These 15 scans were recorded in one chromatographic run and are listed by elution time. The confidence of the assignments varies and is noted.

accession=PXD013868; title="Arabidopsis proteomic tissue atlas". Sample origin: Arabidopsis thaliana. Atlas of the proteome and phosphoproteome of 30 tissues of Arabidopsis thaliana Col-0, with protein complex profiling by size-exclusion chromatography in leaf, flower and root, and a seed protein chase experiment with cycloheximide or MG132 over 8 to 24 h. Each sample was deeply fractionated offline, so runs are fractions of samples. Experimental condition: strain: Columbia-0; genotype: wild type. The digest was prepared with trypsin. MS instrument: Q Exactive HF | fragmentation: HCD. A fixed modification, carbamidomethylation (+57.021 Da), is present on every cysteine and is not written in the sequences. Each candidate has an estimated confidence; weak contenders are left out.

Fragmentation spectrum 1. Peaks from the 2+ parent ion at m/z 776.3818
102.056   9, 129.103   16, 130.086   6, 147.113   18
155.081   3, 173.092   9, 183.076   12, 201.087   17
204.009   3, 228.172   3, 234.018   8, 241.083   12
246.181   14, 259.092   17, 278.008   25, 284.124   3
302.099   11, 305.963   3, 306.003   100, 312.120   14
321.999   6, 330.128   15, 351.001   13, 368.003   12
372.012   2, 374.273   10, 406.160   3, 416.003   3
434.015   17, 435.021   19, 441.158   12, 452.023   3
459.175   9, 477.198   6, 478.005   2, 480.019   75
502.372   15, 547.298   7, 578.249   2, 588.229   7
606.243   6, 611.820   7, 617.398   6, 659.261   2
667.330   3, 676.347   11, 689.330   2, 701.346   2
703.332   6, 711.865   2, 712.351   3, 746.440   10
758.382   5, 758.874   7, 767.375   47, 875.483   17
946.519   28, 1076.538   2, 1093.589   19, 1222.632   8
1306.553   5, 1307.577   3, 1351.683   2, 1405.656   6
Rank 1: EAEEFAEEDKKVK (confident)
Modified residues: none
Error: +1.7 ppm
Order not fixed by the main ion series: none
Fragment ions: y1 +K (147.11), y2 +V (246.18), y3 +K (374.27), y4 +K (502.37), y5 +D (617.40), y6 +E (746.44), y7 +E (875.48), y8 +A (946.52), y9 +F (1093.59), y9^2+ (547.30), y10 +E (1222.63), y10^2+ (611.82), y11 +E (1351.68), y11^2+ (676.35), y12^2+ +A (711.87), b2 +EA (201.09), b3 +E (330.13), b4 +E (459.18), b5 +F (606.24), b12 (1405.66), b12^2+ (703.33), y1-18 (129.10), y1-17 (130.09), y2-18 (228.17), y11-18^2+ (667.33), b2-18 (183.08), b3-18 (312.12), b4-18 (441.16), b5-18 (588.23), b6-18 (659.26), a1 (102.06), a2 (173.09), a5 (578.25), parent-18^2+ (767.38), internal-EE-18 (241.08), internal-EE (259.09), internal-EEF (406.16), internal-AEEF (477.20)

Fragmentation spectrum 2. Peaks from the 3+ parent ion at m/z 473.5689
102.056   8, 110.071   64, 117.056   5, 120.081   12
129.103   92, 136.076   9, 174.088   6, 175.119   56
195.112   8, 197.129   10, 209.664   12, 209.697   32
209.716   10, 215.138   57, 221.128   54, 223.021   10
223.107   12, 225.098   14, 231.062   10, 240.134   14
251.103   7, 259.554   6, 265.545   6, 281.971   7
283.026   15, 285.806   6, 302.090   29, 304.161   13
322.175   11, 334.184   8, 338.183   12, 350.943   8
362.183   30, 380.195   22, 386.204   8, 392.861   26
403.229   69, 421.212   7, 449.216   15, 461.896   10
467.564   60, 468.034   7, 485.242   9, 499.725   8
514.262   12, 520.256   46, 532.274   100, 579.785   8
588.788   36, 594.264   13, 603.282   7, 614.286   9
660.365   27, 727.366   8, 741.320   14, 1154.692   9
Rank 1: ELHSYEKEVER (confident)
Modified residues: none
Error: +0.8 ppm
Order not fixed by the main ion series: E1-L2, S4-E6
Fragment ions: y1 +R (175.12), y2 +E (304.16), y3 +V (403.23), y4 +E (532.27), y5 +K (660.37), y8^2+ +SYE (520.26), y9^2+ +H (588.79), y9^3+ (392.86), b3 +ELH (380.20), y3-17 (386.20), y4-18 (514.26), y5-17^2+ (322.18), y9-18^2+ (579.79), b3-18 (362.18), b4-18 (449.22), b6-18 (741.32), b8-18^2+ (499.73), b10-17^2+ (614.29), a1 (102.06), a2 (215.14), parent-18^3+ (467.56), internal-SY-28 (223.11), internal-HS (225.10), internal-SY (251.10), internal-LHS (338.18), immonium H (110.07), immonium Y (136.08)

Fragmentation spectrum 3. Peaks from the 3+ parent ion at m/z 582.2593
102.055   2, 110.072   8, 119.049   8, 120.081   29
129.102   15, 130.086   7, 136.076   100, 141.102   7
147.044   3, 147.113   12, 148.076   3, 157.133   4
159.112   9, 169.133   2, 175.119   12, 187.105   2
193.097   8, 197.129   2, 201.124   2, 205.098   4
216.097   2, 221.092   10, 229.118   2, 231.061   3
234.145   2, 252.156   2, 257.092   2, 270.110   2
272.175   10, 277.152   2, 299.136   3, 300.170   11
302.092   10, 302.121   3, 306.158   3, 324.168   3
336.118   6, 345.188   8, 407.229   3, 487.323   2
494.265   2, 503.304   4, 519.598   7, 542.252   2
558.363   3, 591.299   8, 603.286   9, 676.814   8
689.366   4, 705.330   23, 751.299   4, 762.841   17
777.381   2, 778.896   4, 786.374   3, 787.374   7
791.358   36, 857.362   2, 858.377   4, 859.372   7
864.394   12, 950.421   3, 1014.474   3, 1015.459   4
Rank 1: YGDGFSQWDADATRR (confident)
Modified residues: none
Error: -2.3 ppm
Order not fixed by the main ion series: S6-D9, A10-D11, A12-R14
Fragment ions: y1 +R (175.12), y4 +ATR (503.30), y4^2+ (252.16), y6 +AD (689.37), y6^2+ (345.19), y10^2+ (603.29), y11^2+ +F (676.81), y12^2+ +G (705.33), y13^2+ +D (762.84), y14^2+ +G (791.36), b2 +YG (221.09), b3 +D (336.12), y7-17 (787.37), a2 (193.10), internal-GF (205.10), internal-SQ (216.10), immonium F (120.08), immonium Y (136.08)

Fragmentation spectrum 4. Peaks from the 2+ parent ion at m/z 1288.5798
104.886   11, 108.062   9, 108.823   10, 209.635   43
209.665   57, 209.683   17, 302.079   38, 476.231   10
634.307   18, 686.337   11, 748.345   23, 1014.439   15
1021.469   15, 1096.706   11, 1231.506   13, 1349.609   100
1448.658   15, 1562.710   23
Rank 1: VQGDNSEGNLNVGGDVCLNSAEEAK (probable)
Modified residues: only the fixed ones
Error: -0.2 ppm
Order not fixed by the main ion series: V1-L10, G13-V16, C17-L18, S20-A21, E22-K25
Fragment ions: y4 (476.23), y6 +SA (634.31), y7 +N (748.35), y9 +CL (1021.47), y13 (1349.61), y14 +V (1448.66), y15 +N (1562.71), b10 (1014.44)

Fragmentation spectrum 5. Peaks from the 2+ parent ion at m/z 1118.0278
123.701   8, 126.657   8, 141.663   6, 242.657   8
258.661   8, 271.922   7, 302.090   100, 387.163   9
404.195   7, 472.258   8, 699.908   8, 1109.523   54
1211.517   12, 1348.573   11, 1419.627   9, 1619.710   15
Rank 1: QQFLVEAAHQCQEAGLYDK (probable)
Modified residues: only the fixed ones
Error: -0.7 ppm
Order not fixed by the main ion series: Q1-F3, L4-V5, E6-A7, Q10-K19
Fragment ions: y10 (1211.52), y11 +H (1348.57), y12 +A (1419.63), y14 +EA (1619.71), b3 +QQF (404.20), b3-17 (387.16), parent-17^2+ (1109.52)

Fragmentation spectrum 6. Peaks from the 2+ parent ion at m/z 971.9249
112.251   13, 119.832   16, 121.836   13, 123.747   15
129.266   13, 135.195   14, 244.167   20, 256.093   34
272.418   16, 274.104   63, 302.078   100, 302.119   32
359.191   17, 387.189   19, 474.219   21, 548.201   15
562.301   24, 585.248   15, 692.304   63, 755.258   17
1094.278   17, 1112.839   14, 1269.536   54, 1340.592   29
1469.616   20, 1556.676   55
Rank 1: DTGLSEADSDFISSNCPK (probable)
Modified residues: only the fixed ones
Error: +4.7 ppm
Order not fixed by the main ion series: D1-G3, D8-I12, S13-C16, P17-K18
Fragment ions: y2 +PK (244.17), y6 (692.30), y11 (1269.54), y12 +A (1340.59), y13 +E (1469.62), y14 +S (1556.68), b3 +DTG (274.10), b4 +L (387.19), b5 +S (474.22), b3-18 (256.09), b6-18 (585.25), a4 (359.19)

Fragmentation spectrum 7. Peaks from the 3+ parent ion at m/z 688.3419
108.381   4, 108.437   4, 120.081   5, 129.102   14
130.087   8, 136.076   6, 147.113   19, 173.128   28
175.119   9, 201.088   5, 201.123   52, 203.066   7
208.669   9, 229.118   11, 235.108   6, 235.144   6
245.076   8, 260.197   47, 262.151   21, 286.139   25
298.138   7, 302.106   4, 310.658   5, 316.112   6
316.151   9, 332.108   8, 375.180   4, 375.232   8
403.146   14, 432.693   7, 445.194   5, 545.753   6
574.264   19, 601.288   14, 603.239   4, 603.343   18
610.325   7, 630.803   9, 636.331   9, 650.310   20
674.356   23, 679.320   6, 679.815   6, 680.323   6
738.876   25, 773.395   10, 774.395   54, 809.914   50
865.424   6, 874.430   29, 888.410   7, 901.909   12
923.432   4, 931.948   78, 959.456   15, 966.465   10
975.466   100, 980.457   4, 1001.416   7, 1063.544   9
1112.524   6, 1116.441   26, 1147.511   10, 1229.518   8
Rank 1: ISDEAAEQRPTFDVESLR (confident)
Modified residues: none
Error: +3.5 ppm
Order not fixed by the main ion series: P10-D13, V14-E15
Fragment ions: y1 +R (175.12), y3 +SL (375.23), y5 +VE (603.34), y9 (1063.54), y10^2+ +R (610.33), y11^2+ +Q (674.36), y12^2+ +E (738.88), y13^2+ +A (774.40), y14^2+ +A (809.91), y15^2+ +E (874.43), y16^2+ +D (931.95), y17^2+ +S (975.47), b2 +IS (201.12), b3 +D (316.15), b4 +E (445.19), b16^2+ (888.41), y16-17^2+ (923.43), y17-18^2+ (966.47), b3-18 (298.14), a2 (173.13), internal-EA (201.09), internal-SD (203.07), internal-VE (229.12), internal-DE (245.08), internal-DEA (316.11), internal-SDE (332.11), internal-SDEA (403.15), immonium F (120.08)

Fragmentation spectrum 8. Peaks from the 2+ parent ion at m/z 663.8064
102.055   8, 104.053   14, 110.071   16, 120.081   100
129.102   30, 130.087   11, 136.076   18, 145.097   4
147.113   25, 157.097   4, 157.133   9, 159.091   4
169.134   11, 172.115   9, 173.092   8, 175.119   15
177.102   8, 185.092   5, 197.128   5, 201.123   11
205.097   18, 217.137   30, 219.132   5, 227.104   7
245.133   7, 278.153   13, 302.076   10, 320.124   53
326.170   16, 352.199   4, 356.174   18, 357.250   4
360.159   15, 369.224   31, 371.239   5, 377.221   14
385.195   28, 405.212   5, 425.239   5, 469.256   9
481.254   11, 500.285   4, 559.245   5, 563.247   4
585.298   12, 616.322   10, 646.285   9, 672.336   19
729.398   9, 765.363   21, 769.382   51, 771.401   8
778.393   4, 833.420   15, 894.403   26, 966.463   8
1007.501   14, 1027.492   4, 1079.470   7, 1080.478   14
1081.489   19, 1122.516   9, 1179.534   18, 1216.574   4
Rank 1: FGDLEDCIVMK (confident)
Modified residues: only the fixed ones
Error: -1.0 ppm
Order not fixed by the main ion series: D6-I8
Fragment ions: y1 +K (147.11), y2 +M (278.15), y3 +V (377.22), y6 +DCI (765.36), y7 +E (894.40), y9 +DL (1122.52), y10 +G (1179.53), b2 +FG (205.10), b3 +D (320.12), y1-18 (129.10), y1-17 (130.09), a2 (177.10), immonium E (102.06), immonium M (104.05), immonium F (120.08)
Another precursor seems to contribute: FAHLFLEEDNKPVEVLPSSEPPR, charge 4, m/z 663.34; its peaks: y1 (175.12), b3 (356.17), y3 (369.22), b4 (469.26), y5 (585.30), b5 (616.32), y7 (769.38)

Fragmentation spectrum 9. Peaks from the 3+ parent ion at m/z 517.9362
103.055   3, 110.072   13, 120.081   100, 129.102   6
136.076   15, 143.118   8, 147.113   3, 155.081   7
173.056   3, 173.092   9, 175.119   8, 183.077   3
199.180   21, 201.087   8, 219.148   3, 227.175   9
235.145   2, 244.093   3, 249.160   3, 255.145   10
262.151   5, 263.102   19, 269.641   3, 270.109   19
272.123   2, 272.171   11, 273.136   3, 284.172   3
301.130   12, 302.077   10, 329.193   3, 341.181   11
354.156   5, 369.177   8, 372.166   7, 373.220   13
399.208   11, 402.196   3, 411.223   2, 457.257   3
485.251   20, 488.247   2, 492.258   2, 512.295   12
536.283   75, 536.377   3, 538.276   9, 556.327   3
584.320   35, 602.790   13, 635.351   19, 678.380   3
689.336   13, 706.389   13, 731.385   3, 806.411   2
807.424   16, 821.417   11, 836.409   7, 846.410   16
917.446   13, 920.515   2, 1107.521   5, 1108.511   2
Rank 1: HYALVFDAVYTPR (confident)
Modified residues: none
Error: -0.9 ppm
Taxon: Arabidopsis thaliana
Order not fixed by the main ion series: H1-Y2
Fragment ions: y1 +R (175.12), y2 +P (272.17), y3 +T (373.22), y4 +Y (536.28), y5 +V (635.35), y6 +A (706.39), y7 +D (821.42), b2 +HY (301.13), b3 +A (372.17), b4 +L (485.25), b5 +V (584.32), b6 +F (731.39), b7 +D (846.41), b8 +A (917.45), y2-17 (255.15), b3-18 (354.16), a2 (273.14), a4 (457.26), a5 (556.33), internal-FD (263.10), immonium H (110.07), immonium F (120.08), immonium Y (136.08)

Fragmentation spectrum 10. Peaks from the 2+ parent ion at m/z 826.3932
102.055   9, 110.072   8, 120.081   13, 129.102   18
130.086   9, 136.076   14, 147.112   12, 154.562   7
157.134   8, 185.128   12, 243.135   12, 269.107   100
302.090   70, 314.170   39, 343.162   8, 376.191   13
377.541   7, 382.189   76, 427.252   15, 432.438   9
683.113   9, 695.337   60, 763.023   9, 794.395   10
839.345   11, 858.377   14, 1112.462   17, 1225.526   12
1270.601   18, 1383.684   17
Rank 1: MHLFDVDVPGGSSYK (probable)
Modified residues: none
Error: +0.4 ppm
Order not fixed by the main ion series: M1-H2, F4-D7, P9-Y14
Fragment ions: y1 +K (147.11), y7 (695.34), y8 +V (794.40), y12 (1270.60), y13 +L (1383.68), b2 +MH (269.11), b3 +L (382.19), b7 (858.38), y1-18 (129.10), y1-17 (130.09), internal-VDV (314.17), immonium H (110.07), immonium F (120.08), immonium Y (136.08)

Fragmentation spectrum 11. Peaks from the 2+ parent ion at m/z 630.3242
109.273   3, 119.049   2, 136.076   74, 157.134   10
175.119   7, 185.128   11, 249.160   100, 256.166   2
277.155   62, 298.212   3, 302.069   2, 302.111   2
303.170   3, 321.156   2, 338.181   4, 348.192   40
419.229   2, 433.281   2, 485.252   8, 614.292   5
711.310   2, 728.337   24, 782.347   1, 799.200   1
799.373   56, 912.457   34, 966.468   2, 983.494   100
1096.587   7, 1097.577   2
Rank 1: YLALANEFYR (confident)
Modified residues: none
Error: -0.6 ppm
Order not fixed by the main ion series: none
Fragment ions: y1 +R (175.12), y2 +Y (338.18), y3 +F (485.25), y4 +E (614.29), y5 +N (728.34), y6 +A (799.37), y7 +L (912.46), y8 +A (983.49), y9 +L (1096.59), b2 +YL (277.16), b3 +A (348.19), y2-17 (321.16), y5-17 (711.31), y6-17 (782.35), y8-17 (966.47), a2 (249.16), internal-LA-28 (157.13), internal-LA (185.13), internal-ALA (256.17), internal-LAL (298.21), immonium Y (136.08)

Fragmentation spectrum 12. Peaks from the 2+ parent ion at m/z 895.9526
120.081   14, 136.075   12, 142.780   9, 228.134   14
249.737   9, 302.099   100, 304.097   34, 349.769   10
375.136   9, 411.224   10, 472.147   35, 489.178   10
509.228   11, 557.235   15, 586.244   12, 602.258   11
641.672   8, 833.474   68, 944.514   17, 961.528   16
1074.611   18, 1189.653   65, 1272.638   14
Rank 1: MGDANIDIQPYLEALK (probable)
Modified residues: none
Error: -0.8 ppm
Taxon: Arabidopsis thaliana
Order not fixed by the main ion series: M1-D3, P10-K16
Fragment ions: y7 (833.47), y8 +Q (961.53), y9 +I (1074.61), y10 +D (1189.65), b3 +MGD (304.10), b4 +A (375.14), b5 +N (489.18), b6 +I (602.26), y8-17 (944.51), b5-17 (472.15), internal-NI (228.13), immonium Y (136.08)

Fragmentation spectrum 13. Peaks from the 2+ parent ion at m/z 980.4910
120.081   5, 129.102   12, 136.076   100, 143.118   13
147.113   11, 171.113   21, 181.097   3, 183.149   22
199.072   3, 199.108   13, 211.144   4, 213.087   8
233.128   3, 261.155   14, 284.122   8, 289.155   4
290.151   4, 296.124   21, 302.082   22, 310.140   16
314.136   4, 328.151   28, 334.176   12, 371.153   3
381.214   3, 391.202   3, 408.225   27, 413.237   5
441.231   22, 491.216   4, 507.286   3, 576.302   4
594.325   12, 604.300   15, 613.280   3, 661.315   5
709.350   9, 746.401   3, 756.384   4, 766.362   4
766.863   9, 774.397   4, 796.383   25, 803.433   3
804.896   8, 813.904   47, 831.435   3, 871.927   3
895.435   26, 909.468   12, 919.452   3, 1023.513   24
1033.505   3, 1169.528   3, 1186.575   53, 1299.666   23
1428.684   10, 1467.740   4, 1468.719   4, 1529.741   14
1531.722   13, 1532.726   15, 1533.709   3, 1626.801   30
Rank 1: GIYPTEIYNLSDSVFNK (confident)
Modified residues: none
Error: +2.5 ppm
Order not fixed by the main ion series: G1-I2, T5-E6, S13-V14
Fragment ions: y1 +K (147.11), y2 +N (261.16), y3 +F (408.23), y5 +SV (594.33), y6 +D (709.35), y7 +S (796.38), y8 +L (909.47), y9 +N (1023.51), y10 +Y (1186.58), y11 +I (1299.67), y13 +TE (1529.74), y14 +P (1626.80), y14^2+ (813.90), y15^2+ +Y (895.44), b2 +GI (171.11), b3 +Y (334.18), b6 +PTE (661.32), b7 +I (774.40), y1-18 (129.10), y14-18^2+ (804.90), b8-18 (919.45), b9-18 (1033.51), a2 (143.12), internal-PT-18 (181.10), internal-PT (199.11), internal-PTE-18 (310.14), internal-PTE (328.15), internal-PTEI (441.23), internal-YPTE (491.22), internal-PTEIY (604.30), immonium F (120.08), immonium Y (136.08)

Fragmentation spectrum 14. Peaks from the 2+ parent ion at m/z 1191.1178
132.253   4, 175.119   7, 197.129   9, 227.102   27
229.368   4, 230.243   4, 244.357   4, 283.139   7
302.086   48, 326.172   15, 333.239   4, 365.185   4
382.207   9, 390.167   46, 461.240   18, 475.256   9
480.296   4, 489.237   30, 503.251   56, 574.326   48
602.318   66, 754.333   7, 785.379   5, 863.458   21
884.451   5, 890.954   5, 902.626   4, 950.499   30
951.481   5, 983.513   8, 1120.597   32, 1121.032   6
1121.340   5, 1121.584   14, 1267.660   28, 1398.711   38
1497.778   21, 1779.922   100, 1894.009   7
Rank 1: VPEYLPNAVMFGLSPSEYVLR (confident)
Modified residues: none
Error: +3.1 ppm
Order not fixed by the main ion series: V1-P2, P6-A8, G12-L13, P15-L20
Fragment ions: y1 +R (175.12), y7 (863.46), y8 +S (950.50), y10 +GL (1120.60), y11 +F (1267.66), y12 +M (1398.71), y13 +V (1497.78), y16 +PNA (1779.92), b2 +VP (197.13), b3 +E (326.17), b4 +Y (489.24), b5 +L (602.32), b8 +PNA (884.45), b9 +V (983.51), a4 (461.24), a5 (574.33), internal-PE (227.10), internal-PNA (283.14), internal-PNAV (382.21), internal-PEY (390.17), internal-PEYL (503.25)

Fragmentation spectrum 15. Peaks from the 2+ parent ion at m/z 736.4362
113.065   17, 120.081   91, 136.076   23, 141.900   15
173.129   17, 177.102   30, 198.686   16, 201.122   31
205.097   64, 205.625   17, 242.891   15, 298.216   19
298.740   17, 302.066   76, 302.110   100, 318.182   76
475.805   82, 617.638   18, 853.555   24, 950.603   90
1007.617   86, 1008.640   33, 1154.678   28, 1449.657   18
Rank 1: GFIFGPPIALAIGAK (possible) or GFLFGPPIALAIGAK (possible)
Fragment ions for the leading candidate: y9 (853.56), y10 +P (950.60), y10^2+ (475.81), y11 +G (1007.62), y12 +F (1154.68), b2 +GF (205.10), b3 +I (318.18), y2-17 (201.12), a2 (177.10), immonium F (120.08)